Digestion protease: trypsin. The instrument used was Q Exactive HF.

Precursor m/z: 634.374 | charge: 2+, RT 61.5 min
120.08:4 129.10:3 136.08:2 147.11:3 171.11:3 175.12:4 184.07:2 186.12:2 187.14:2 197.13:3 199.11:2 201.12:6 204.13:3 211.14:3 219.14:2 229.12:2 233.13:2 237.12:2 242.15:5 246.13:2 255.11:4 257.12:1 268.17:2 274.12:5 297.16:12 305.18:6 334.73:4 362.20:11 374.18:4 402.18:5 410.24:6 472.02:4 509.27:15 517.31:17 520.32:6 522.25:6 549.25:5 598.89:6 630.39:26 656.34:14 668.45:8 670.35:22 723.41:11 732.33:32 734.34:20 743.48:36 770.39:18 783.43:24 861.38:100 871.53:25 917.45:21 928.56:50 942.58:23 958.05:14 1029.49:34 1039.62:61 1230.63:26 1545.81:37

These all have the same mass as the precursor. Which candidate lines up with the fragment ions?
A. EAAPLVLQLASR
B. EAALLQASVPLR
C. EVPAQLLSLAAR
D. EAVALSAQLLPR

C

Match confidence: 98%
Matched peaks: 1039.62 = y10, 743.48 = y7, 630.39 = y6, 871.53 = y8, 942.58 = y9, 517.31 = y5, 297.16 = internal-PAQ, 201.12 = a2, 520.32 = y10++, 410.24 = internal-PAQL, 175.12 = y1, 229.12 = b2, 268.17 = internal-VPA